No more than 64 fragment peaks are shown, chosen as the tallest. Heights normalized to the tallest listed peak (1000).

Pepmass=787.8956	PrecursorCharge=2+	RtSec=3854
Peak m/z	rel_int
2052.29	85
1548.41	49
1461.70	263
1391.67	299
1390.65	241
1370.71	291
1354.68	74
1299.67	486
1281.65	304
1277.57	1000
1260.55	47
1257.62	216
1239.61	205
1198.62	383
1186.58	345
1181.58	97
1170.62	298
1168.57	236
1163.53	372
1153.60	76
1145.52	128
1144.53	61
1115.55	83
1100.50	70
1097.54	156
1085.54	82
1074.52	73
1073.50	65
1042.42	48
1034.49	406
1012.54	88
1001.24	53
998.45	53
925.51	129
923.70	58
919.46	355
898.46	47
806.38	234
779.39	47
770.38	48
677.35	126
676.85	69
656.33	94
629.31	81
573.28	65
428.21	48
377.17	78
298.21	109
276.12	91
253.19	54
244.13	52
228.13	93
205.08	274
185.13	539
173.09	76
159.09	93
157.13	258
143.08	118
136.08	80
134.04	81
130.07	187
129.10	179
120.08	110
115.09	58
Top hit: IALNEDLRSWTAAD (confidence 0.50); else LALNEDLRSWTAAD (confidence 0.50)
Annotation for the leading candidate: 134.04 = y1; 205.08 = y2; 276.12 = y3; 377.17 = y4; 806.38 = y7; 919.46 = y8; 1034.49 = y9; 1163.53 = y10; 1277.57 = y11; 1390.65 = y12; 1461.70 = y13; 185.13 = b2; 298.21 = b3; 656.33 = b6; 925.51 = b8; 1012.54 = b9; 1198.62 = b10; 1299.67 = b11; 1370.71 = b12; 1145.52 = y10-H2O; 1260.55 = y11-NH3; 1181.58 = b10-NH3; 1281.65 = b11-H2O; 676.85 = b12-H2O^2; 157.13 = a2; 115.09 = internal AA-CO; 143.08 = internal AA; 173.09 = internal TA; 228.13 = internal LN; 244.13 = internal TAA; 428.21 = internal ALNE; 159.09 = imm(W); 1391.67 = y12+i

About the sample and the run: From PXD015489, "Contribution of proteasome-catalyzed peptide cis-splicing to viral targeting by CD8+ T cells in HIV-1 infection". Sample organism: Homo sapiens. Experimental condition: strain: C8166; material: T cell line cells; treatment: uninfected; extract: HLA class I-bound peptides (W6/32 immunoprecipitation). Take into account that no protease digestion was applied to these peptides. What were the spectra measured on? Orbitrap Fusion Lumos.